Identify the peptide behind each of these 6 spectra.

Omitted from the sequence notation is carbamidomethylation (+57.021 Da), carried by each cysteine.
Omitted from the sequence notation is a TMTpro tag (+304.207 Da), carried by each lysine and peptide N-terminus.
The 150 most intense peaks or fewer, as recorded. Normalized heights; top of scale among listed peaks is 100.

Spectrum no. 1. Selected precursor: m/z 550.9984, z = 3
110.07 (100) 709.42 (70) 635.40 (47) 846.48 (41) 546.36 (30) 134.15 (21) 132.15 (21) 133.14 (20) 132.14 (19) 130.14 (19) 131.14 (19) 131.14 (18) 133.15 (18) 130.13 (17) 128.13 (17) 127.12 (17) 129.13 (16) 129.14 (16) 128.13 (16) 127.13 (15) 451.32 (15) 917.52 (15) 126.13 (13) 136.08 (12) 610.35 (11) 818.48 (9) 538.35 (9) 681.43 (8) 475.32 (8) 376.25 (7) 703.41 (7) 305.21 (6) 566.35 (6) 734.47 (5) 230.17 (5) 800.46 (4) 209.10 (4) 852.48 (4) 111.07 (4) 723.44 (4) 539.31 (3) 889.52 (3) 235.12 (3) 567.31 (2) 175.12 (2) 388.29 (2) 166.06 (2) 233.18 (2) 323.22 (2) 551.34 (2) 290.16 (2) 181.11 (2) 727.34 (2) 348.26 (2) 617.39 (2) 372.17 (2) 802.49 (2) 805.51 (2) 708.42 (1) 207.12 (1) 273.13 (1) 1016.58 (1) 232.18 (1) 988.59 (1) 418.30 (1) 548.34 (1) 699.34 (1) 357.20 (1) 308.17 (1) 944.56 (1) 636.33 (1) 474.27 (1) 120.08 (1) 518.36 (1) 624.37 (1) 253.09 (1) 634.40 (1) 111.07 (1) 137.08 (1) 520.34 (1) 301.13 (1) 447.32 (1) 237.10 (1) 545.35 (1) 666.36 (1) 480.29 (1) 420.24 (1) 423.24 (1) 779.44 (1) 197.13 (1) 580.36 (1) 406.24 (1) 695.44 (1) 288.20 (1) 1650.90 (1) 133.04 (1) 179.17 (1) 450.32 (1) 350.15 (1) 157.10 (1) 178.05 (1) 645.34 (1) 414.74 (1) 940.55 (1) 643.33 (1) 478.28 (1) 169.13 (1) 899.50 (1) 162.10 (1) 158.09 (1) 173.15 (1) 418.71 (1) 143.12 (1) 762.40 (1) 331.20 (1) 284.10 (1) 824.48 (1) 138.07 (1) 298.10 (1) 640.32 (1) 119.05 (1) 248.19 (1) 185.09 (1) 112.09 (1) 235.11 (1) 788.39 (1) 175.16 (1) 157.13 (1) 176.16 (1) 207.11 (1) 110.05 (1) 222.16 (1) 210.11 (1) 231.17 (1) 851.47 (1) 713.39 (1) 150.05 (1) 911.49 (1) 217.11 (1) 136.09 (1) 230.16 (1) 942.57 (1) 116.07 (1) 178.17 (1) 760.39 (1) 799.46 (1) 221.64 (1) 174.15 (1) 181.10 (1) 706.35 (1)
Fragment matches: [(451.32, "y1"), (538.35, "y2"), (635.40, "y3"), (734.47, "y4"), (805.51, "y5"), (942.57, "y6"), (376.25, "b1"), (475.32, "b2"), (546.36, "b3"), (709.42, "b4"), (846.48, "b5"), (917.52, "b6"), (1016.58, "b7"), (520.34, "y2-H2O"), (617.39, "y3-H2O"), (414.74, "b5-H2O++"), (899.50, "b6-H2O"), (348.26, "a1"), (447.32, "a2"), (518.36, "a3"), (681.43, "a4"), (818.48, "a5"), (889.52, "a6"), (988.59, "a7"), (157.10, "internal PS-CO"), (169.13, "internal VP-CO"), (181.11, "internal HA-CO"), (185.09, "internal PS"), (197.13, "internal VP"), (207.11, "internal AY-CO"), (209.10, "internal HA"), (235.11, "internal AY"), (273.13, "internal YH-CO"), (301.13, "internal YH"), (308.17, "internal HAV"), (372.17, "internal AYH"), (110.07, "imm. H"), (136.08, "imm. Y"), (305.21, "intact tag"), (126.13, "tag reporter"), (127.12, "tag reporter"), (127.13, "tag reporter"), (128.13, "tag reporter"), (128.13, "tag reporter"), (129.13, "tag reporter"), (129.14, "tag reporter"), (130.13, "tag reporter"), (130.14, "tag reporter"), (131.14, "tag reporter"), (131.14, "tag reporter"), (132.14, "tag reporter"), (132.15, "tag reporter"), (133.14, "tag reporter"), (133.15, "tag reporter"), (134.15, "tag reporter"), (111.07, "imm. H isotope"), (137.08, "imm. Y isotope"), (210.11, "internal HA isotope")]
Proposed peptide: AVAYHAVPSK, secure
Modified residues: only the fixed ones; Cleavages seen: 9 of 9; Organism: Python bivittatus; Residues the ladder does not order: none

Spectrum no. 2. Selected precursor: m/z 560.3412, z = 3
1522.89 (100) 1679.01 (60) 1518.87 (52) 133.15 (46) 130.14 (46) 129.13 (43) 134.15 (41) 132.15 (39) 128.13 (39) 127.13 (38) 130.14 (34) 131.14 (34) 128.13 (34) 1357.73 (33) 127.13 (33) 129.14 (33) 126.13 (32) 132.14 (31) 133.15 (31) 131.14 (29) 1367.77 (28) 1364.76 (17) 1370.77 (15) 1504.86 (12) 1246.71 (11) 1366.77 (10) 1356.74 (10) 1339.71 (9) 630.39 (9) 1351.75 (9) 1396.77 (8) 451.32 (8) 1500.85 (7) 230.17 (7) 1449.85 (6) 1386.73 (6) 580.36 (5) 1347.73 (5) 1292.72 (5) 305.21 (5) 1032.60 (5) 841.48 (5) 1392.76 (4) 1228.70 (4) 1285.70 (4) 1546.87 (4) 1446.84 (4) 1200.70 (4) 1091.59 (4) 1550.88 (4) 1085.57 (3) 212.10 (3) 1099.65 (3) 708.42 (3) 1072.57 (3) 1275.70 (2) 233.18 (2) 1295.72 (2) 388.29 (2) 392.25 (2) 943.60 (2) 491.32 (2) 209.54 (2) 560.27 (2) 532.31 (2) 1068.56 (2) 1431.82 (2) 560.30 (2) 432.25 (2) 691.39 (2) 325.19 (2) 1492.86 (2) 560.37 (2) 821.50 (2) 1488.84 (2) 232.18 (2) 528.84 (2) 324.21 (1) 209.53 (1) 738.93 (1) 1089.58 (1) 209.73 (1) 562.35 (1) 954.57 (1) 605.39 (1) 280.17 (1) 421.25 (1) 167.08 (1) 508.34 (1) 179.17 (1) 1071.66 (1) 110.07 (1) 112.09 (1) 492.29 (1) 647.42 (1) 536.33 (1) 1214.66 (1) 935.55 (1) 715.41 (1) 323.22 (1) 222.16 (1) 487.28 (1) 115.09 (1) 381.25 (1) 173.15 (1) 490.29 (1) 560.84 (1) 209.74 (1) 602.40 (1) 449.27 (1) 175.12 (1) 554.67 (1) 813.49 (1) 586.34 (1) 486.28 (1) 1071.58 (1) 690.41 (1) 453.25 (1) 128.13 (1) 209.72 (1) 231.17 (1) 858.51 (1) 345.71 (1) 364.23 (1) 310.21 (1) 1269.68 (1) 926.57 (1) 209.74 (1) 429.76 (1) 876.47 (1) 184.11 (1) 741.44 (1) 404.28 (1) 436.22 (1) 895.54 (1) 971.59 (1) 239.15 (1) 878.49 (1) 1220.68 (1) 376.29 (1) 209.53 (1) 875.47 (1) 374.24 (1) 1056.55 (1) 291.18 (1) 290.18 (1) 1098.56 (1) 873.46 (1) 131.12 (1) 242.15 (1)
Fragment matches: [(451.32, "y1"), (580.36, "y2"), (708.42, "y3"), (821.50, "y4"), (935.55, "y5"), (1032.60, "y6"), (392.25, "b1"), (491.32, "b2"), (647.42, "b3"), (324.21, "b3++"), (858.51, "b5"), (429.76, "b5++"), (971.59, "b6"), (1099.65, "b7"), (1228.70, "b8"), (562.35, "y2-H2O"), (690.41, "y3-H2O"), (691.39, "y3-NH3"), (345.71, "y3-H2O++"), (586.34, "y7-NH3++"), (630.39, "b3-NH3"), (364.23, "b4-NH3++"), (841.48, "b5-NH3"), (421.25, "b5-NH3++"), (954.57, "b6-NH3"), (943.60, "a6"), (1071.66, "a7"), (1200.70, "a8"), (554.67, "prec-NH3+++"), (1679.01, "prec"), (112.09, "imm. R-NH3"), (305.21, "intact tag"), (126.13, "tag reporter"), (127.13, "tag reporter"), (127.13, "tag reporter"), (128.13, "tag reporter"), (128.13, "tag reporter"), (128.13, "tag reporter"), (129.13, "tag reporter"), (129.14, "tag reporter"), (130.14, "tag reporter"), (130.14, "tag reporter"), (131.14, "tag reporter"), (131.14, "tag reporter"), (132.14, "tag reporter"), (132.15, "tag reporter"), (133.15, "tag reporter"), (133.15, "tag reporter"), (134.15, "tag reporter")]
Proposed peptide: SVRPNLQEK, probable
Modified residues: only the fixed ones; Cleavages seen: 8 of 8; Organism: Python bivittatus; Residues the ladder does not order: none

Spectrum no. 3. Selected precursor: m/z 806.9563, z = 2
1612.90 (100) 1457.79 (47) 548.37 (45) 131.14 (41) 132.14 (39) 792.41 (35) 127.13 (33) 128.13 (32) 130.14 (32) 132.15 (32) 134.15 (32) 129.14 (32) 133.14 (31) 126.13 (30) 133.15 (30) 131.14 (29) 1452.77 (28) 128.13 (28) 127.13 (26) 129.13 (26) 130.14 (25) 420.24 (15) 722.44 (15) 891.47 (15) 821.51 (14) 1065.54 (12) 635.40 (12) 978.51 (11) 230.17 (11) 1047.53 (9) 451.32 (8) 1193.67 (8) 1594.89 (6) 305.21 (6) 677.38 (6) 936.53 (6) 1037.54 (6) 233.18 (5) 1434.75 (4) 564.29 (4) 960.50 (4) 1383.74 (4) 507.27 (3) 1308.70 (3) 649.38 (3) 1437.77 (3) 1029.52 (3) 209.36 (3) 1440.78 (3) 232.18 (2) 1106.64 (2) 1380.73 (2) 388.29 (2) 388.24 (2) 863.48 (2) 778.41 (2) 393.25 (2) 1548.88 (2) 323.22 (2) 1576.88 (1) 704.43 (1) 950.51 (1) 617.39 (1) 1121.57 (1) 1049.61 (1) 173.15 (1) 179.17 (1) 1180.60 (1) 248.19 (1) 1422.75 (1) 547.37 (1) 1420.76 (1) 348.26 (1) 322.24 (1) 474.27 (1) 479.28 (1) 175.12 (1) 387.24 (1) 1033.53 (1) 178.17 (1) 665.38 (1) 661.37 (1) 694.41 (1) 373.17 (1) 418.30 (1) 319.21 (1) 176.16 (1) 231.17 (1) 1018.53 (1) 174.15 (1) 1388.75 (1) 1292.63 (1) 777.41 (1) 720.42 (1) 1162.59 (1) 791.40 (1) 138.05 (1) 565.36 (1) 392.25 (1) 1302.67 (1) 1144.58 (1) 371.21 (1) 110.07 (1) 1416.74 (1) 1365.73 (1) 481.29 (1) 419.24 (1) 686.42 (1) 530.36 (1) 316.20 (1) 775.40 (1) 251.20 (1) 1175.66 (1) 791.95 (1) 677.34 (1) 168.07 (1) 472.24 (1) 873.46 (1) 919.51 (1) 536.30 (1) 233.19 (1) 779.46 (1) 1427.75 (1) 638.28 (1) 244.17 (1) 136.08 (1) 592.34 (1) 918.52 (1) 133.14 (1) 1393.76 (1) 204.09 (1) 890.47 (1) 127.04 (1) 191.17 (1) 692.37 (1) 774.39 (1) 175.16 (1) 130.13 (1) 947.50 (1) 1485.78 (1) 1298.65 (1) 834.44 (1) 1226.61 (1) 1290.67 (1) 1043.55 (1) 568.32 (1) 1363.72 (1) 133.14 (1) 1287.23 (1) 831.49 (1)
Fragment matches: [(451.32, "y1"), (548.37, "y2"), (635.40, "y3"), (722.44, "y4"), (821.51, "y5"), (936.53, "y6"), (1049.61, "y7"), (1106.64, "y8"), (1193.67, "y9"), (420.24, "b1"), (507.27, "b2"), (564.29, "b3"), (677.38, "b4"), (792.41, "b5"), (891.47, "b6"), (978.51, "b7"), (1065.54, "b8"), (1162.59, "b9"), (530.36, "y2-H2O"), (617.39, "y3-H2O"), (704.43, "y4-H2O"), (918.52, "y6-H2O"), (919.51, "y6-NH3"), (1175.66, "y9-H2O"), (774.39, "b5-H2O"), (873.46, "b6-H2O"), (960.50, "b7-H2O"), (1047.53, "b8-H2O"), (1144.58, "b9-H2O"), (479.28, "a2"), (536.30, "a3"), (649.38, "a4"), (863.48, "a6"), (950.51, "a7"), (1037.54, "a8"), (1612.90, "prec"), (373.17, "internal SGLD"), (305.21, "intact tag"), (126.13, "tag reporter"), (127.13, "tag reporter"), (127.13, "tag reporter"), (128.13, "tag reporter"), (128.13, "tag reporter"), (129.13, "tag reporter"), (129.14, "tag reporter"), (130.13, "tag reporter"), (130.14, "tag reporter"), (130.14, "tag reporter"), (131.14, "tag reporter"), (131.14, "tag reporter"), (132.14, "tag reporter"), (132.15, "tag reporter"), (133.14, "tag reporter"), (133.14, "tag reporter"), (133.14, "tag reporter"), (133.15, "tag reporter"), (134.15, "tag reporter")]
Proposed peptide: DSGLDVSSPK, secure
Modified residues: only the fixed ones; Cleavages seen: 9 of 9; Organism: Python bivittatus; Residues the ladder does not order: none

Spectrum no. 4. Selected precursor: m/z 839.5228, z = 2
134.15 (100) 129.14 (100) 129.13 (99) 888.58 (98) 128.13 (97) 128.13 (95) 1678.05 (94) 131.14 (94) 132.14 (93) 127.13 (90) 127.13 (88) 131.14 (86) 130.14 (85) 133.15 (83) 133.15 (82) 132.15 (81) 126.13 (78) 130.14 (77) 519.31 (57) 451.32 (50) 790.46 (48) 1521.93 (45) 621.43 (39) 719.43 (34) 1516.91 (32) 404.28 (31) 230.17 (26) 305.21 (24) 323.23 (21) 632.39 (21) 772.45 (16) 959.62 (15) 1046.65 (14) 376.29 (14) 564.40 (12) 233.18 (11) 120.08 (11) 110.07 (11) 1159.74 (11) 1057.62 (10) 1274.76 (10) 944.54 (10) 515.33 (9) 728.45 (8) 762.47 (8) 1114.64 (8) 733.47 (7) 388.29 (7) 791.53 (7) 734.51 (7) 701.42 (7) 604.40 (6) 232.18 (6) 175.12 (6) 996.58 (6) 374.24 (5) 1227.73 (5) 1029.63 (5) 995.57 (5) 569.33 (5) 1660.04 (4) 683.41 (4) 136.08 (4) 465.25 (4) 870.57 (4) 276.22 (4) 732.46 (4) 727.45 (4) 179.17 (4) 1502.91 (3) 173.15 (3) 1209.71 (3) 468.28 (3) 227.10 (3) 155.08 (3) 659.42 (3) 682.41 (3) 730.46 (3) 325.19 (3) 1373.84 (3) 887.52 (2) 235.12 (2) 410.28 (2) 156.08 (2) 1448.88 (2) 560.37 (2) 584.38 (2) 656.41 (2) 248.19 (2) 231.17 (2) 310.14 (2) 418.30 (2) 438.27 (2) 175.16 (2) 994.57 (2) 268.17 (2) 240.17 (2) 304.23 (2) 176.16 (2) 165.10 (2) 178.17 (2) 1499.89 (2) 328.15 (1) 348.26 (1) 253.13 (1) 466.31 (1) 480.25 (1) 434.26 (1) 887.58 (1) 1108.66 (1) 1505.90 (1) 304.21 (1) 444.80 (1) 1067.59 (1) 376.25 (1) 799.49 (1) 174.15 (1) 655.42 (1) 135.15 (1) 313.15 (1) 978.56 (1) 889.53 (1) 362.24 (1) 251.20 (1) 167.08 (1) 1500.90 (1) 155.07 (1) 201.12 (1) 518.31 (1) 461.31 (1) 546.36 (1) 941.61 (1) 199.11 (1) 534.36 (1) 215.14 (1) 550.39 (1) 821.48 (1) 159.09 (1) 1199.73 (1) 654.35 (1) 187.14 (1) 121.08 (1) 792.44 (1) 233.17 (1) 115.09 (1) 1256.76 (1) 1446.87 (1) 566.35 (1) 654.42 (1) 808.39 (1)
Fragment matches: [(451.32, "y1"), (564.40, "y2"), (621.43, "y3"), (734.51, "y4"), (791.53, "y5"), (888.58, "y6"), (444.80, "y6++"), (959.62, "y7"), (1046.65, "y8"), (1159.74, "y9"), (1274.76, "y10"), (404.28, "b1"), (519.31, "b2"), (632.39, "b3"), (719.43, "b4"), (790.46, "b5"), (887.52, "b6"), (944.54, "b7"), (1057.62, "b8"), (1114.64, "b9"), (1227.73, "b10"), (1029.63, "y8-NH3"), (1256.76, "y10-H2O"), (701.42, "b4-H2O"), (772.45, "b5-H2O"), (1209.71, "b10-H2O"), (376.29, "a1"), (604.40, "a3"), (762.47, "a5"), (1199.73, "a10"), (1678.05, "prec"), (155.08, "internal PG"), (201.12, "internal IS"), (268.17, "internal PGI"), (313.15, "internal SAPG"), (325.19, "internal PGIG"), (438.27, "internal PGIGL"), (305.21, "intact tag"), (126.13, "tag reporter"), (127.13, "tag reporter"), (127.13, "tag reporter"), (128.13, "tag reporter"), (128.13, "tag reporter"), (129.13, "tag reporter"), (129.14, "tag reporter"), (130.14, "tag reporter"), (130.14, "tag reporter"), (131.14, "tag reporter"), (131.14, "tag reporter"), (132.14, "tag reporter"), (132.15, "tag reporter"), (133.15, "tag reporter"), (133.15, "tag reporter"), (134.15, "tag reporter"), (135.15, "tag reporter")]
Proposed peptide: VDISAPGIGLK, secure
Modified residues: only the fixed ones; Cleavages seen: 10 of 10; Organism: Python bivittatus; Residues the ladder does not order: none

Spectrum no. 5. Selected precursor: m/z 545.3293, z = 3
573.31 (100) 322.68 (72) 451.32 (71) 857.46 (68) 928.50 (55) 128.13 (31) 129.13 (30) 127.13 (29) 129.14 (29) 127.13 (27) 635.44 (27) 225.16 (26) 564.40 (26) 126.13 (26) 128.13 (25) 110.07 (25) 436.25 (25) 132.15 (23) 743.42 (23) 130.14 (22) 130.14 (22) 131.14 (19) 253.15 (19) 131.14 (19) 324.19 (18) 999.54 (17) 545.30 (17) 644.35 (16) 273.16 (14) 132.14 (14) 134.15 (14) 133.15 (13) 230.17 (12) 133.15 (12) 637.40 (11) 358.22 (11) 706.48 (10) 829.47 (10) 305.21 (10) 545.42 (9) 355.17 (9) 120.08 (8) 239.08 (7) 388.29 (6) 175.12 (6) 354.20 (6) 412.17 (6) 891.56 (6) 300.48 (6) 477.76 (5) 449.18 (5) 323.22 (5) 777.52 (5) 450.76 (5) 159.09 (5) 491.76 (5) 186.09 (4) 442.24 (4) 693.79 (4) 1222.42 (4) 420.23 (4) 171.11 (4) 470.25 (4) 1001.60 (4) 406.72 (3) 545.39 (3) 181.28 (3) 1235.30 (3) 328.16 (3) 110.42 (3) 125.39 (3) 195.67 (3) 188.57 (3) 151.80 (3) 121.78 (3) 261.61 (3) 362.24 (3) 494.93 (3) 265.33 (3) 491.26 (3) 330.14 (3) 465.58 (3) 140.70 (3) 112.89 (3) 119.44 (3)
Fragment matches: [(451.32, "y1"), (564.40, "y2"), (635.44, "y3"), (706.48, "y4"), (777.52, "y5"), (891.56, "y6"), (436.25, "b1"), (573.31, "b2"), (644.35, "b3"), (322.68, "b3++"), (743.42, "b4"), (857.46, "b5"), (928.50, "b6"), (999.54, "b7"), (420.23, "b5-H2O++"), (491.26, "b7-H2O++"), (491.76, "b7-NH3++"), (829.47, "a5"), (171.11, "internal AV"), (186.09, "internal NA"), (328.16, "internal NAAA"), (110.07, "imm. H"), (305.21, "intact tag"), (126.13, "tag reporter"), (127.13, "tag reporter"), (127.13, "tag reporter"), (128.13, "tag reporter"), (128.13, "tag reporter"), (129.13, "tag reporter"), (129.14, "tag reporter"), (130.14, "tag reporter"), (130.14, "tag reporter"), (131.14, "tag reporter"), (131.14, "tag reporter"), (132.14, "tag reporter"), (132.15, "tag reporter"), (133.15, "tag reporter"), (133.15, "tag reporter"), (134.15, "tag reporter")]
Proposed peptide: MHAVNAAALK, secure
Modified residues: only the fixed ones; Cleavages seen: 9 of 9; Organism: Python bivittatus; Residues the ladder does not order: none

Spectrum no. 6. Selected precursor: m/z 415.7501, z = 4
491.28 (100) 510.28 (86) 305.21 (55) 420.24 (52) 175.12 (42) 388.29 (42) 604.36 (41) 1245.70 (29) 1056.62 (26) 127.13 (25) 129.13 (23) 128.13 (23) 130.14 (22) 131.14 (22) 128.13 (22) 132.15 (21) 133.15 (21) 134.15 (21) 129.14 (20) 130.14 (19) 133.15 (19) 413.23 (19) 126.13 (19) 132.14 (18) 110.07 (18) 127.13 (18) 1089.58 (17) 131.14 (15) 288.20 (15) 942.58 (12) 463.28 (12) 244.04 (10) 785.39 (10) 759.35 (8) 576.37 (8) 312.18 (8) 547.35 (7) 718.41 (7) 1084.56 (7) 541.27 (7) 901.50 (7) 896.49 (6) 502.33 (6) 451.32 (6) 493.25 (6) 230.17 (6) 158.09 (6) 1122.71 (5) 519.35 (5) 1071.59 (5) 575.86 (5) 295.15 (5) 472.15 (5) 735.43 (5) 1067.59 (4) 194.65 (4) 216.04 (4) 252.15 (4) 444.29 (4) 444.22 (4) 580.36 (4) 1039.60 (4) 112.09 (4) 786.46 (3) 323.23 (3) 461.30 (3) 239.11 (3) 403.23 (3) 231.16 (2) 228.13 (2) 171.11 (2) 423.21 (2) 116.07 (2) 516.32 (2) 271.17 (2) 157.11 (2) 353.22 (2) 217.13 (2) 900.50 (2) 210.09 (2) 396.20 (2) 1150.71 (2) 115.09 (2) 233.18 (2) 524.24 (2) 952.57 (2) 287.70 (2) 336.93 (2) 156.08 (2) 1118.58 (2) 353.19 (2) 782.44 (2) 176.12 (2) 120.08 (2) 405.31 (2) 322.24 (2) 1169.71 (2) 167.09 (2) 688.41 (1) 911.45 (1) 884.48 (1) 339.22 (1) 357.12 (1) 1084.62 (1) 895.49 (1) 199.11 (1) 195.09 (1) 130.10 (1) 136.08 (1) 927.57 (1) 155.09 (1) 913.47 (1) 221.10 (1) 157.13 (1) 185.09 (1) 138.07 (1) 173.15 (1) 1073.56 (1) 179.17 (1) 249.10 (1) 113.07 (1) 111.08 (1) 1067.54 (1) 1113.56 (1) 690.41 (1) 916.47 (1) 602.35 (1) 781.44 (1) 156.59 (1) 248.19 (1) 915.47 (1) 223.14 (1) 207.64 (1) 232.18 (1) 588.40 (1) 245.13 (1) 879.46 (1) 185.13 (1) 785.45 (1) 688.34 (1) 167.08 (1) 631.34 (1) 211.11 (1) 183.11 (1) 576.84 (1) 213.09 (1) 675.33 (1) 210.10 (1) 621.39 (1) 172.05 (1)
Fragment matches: [(175.12, "y1"), (312.18, "y2"), (156.59, "y2++"), (413.23, "y3"), (510.28, "y4"), (942.58, "y5"), (1056.62, "y6"), (1169.71, "y7"), (420.24, "b1"), (491.28, "b2"), (604.36, "b3"), (718.41, "b4"), (1150.71, "b5"), (575.86, "b5++"), (157.11, "y1-H2O"), (158.09, "y1-NH3"), (295.15, "y2-NH3"), (396.20, "y3-NH3"), (493.25, "y4-NH3"), (1039.60, "y6-NH3"), (576.84, "y7-NH3++"), (463.28, "a2"), (576.37, "a3"), (690.41, "a4"), (1122.71, "a5"), (157.13, "internal AL-CO"), (171.11, "internal PT-CO"), (185.13, "internal AL"), (199.11, "internal PT"), (221.10, "internal TH-H2O"), (228.13, "internal LN"), (239.11, "internal TH"), (547.35, "internal NK"), (110.07, "imm. H"), (112.09, "imm. R-NH3"), (305.21, "intact tag"), (126.13, "tag reporter"), (127.13, "tag reporter"), (127.13, "tag reporter"), (128.13, "tag reporter"), (128.13, "tag reporter"), (129.13, "tag reporter"), (129.14, "tag reporter"), (130.14, "tag reporter"), (130.14, "tag reporter"), (131.14, "tag reporter"), (131.14, "tag reporter"), (132.14, "tag reporter"), (132.15, "tag reporter"), (133.15, "tag reporter"), (133.15, "tag reporter"), (134.15, "tag reporter"), (111.08, "imm. H isotope"), (176.12, "y1 isotope")]
Proposed peptide: DALNKPTHR, secure
Modified residues: only the fixed ones; Cleavages seen: 8 of 8; Organism: Python bivittatus; Residues the ladder does not order: none

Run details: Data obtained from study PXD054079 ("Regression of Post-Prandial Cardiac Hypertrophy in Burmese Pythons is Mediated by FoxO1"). Taxon: Python bivittatus. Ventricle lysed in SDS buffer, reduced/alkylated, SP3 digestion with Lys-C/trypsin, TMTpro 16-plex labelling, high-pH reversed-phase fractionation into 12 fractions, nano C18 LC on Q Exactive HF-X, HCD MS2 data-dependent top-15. Digested with trypsin. The spectra were recorded on Q Exactive HF-X. Charge deconvolution was applied to those fragments whose charge was readable.